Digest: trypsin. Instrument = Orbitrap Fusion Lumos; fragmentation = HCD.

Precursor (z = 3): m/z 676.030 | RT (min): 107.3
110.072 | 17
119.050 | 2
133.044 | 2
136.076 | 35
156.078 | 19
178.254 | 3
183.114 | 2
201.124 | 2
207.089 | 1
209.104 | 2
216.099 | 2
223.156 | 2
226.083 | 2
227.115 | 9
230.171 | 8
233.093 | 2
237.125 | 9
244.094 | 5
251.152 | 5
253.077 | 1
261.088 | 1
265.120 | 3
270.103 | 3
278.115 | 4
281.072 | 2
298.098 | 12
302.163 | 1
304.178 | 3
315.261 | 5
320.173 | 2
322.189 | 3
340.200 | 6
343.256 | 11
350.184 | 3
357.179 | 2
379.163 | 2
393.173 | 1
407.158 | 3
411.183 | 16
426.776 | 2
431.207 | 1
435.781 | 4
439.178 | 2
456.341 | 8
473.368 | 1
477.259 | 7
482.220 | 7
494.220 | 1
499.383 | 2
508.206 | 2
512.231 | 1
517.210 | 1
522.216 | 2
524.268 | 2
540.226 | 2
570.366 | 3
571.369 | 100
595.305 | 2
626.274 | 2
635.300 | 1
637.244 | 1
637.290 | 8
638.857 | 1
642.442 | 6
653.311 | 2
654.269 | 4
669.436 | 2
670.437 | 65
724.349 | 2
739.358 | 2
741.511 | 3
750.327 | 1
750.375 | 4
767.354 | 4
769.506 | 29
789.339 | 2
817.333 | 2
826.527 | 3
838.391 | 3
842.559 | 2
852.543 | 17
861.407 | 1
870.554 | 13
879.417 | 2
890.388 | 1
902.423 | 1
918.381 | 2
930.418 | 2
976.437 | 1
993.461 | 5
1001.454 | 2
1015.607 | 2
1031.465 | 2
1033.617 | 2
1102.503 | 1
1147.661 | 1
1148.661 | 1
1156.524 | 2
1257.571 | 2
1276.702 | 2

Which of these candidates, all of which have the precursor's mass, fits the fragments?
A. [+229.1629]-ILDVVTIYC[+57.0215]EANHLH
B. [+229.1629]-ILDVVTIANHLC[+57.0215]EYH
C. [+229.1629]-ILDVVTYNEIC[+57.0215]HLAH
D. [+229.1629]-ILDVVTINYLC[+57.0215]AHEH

C, which is [+229.1629]-ILDVVTYNEIC[+57.0215]HLAH.

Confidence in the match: 0.99
Labelled peaks: 156.078 y1, 227.115 y2, 340.200 y3, 477.259 y4, 637.290 y5, 750.375 y6, 879.417 y7, 993.461 y8, 1156.524 y9, 1257.571 y10, 343.256 b1, 456.341 b2, 571.369 b3, 670.437 b4, 769.506 b5, 870.554 b6, 1033.617 b7, 1147.661 b8, 1276.702 b9, 209.104 y2-H2O, 322.189 y3-H2O, 861.407 y7-H2O, 431.207 y7-H2O 2+, 976.437 y8-NH3, 852.543 b6-H2O, 1015.607 b7-H2O, 315.261 a1, 642.442 a4, 741.511 a5, 842.559 a6, 183.114 int VT-H2O, 201.124 int VT, 216.099 int NE-CO, 223.156 int HL-CO, 226.083 int NE-H2O, 237.125 int TY-CO, 244.094 int NE, 251.152 int HL, 265.120 int TY, 270.103 int C[+57.0215]H-CO, 278.115 int YN, 298.098 int C[+57.0215]H, 357.179 int NEI, 379.163 int TYN, 407.158 int YNE, 411.183 int IC[+57.0215]H, 482.220 int C[+57.0215]HLA, 508.206 int TYNE, 517.210 int NEIC[+57.0215], 524.268 int IC[+57.0215]HL, 540.226 int EIC[+57.0215]H, 110.072 immonium H, 133.044 immonium C(cam), 136.076 immonium Y, 230.171 whole tag, 1148.661 b8 M+1